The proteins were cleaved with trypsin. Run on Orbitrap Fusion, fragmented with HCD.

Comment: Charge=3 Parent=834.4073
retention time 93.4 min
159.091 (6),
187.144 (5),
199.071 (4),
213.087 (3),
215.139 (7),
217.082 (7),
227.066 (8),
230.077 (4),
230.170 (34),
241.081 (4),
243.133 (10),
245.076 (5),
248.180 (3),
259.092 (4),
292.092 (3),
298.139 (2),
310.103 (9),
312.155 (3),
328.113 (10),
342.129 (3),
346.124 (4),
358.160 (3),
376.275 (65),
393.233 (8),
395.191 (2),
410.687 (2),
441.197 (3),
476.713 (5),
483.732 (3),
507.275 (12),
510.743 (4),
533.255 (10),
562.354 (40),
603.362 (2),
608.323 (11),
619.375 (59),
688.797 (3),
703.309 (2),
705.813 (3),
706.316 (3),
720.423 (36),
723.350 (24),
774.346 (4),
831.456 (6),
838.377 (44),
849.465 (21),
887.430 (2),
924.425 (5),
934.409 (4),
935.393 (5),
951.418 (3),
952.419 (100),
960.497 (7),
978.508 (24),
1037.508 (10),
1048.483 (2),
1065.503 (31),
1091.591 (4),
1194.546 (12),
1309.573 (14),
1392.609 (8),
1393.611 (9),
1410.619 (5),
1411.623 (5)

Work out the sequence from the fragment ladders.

Taking the precursor at m/z 834.4073 with its charge of 3+, we get a neutral mass of 2500.200 Da.

The y ladder begins at 19.018 (water plus a proton) and is read from the C-terminus:
y1 376.275: +357.257 = K(+229.16)
y2 562.354: +186.079 = W
y3 619.375: +57.021 = G
y4 720.423: +101.048 = T
y5 849.465: +129.042 = E
y6 978.508: +129.043 = E
y7 1091.591: +113.083 = L/I
What is left from the last y ion to MH+: 1409.62 = a gap that this step does not resolve

b ladder from the N-terminus, baseline proton = 1.007:
b1 393.233: +392.226 = Y with the terminal +229.16
b2 507.275: +114.042 = N
b3 608.323: +101.048 = T
b4 723.350: +115.027 = D
b5 838.377: +115.027 = D
b6 952.419: +114.042 = N
b7 1065.503: +113.084 = L/I
b8 1194.546: +129.043 = E
b9 1309.573: +115.027 = D
b10 1410.619: +101.046 = T

The peptide [TMT6plex]-YNTDDNIEDTLEETGWK[TMT6plex] is the match, with a theoretical mass of 2500.201 Da. Note that the steps do not separate L from I.

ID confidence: secure, 99%
Labelled peaks:
159.091,W immonium
187.144,internal TL-CO
199.071,internal TD-H2O
215.139,internal TL
217.082,internal TD
227.066,internal ED-H2O
230.077,internal DN
230.170,cleaved tag
241.081,internal EE-H2O
243.133,internal IE
245.076,internal ED
259.092,internal EE
328.113,internal EDT-H2O
346.124,internal EDT
358.160,internal IED
376.275,y(1)
393.233,b(1)
507.275,b(2)
562.354,y(2)
608.323,b(3)
619.375,y(3)
706.316,b(4)-NH3
720.423,y(4)
723.350,b(4)
831.456,y(5)-H2O
838.377,b(5)
849.465,y(5)
924.425,a(6)
934.409,b(6)-H2O
935.393,b(6)-NH3
952.419,b(6)
960.497,y(6)-H2O
978.508,y(6)
1037.508,a(7)
1048.483,b(7)-NH3
1065.503,b(7)
1091.591,y(7)
1194.546,b(8)
1309.573,b(9)
1392.609,b(10)-H2O
1393.611,b(10)-H2O isotope
1410.619,b(10)
1411.623,b(10) isotope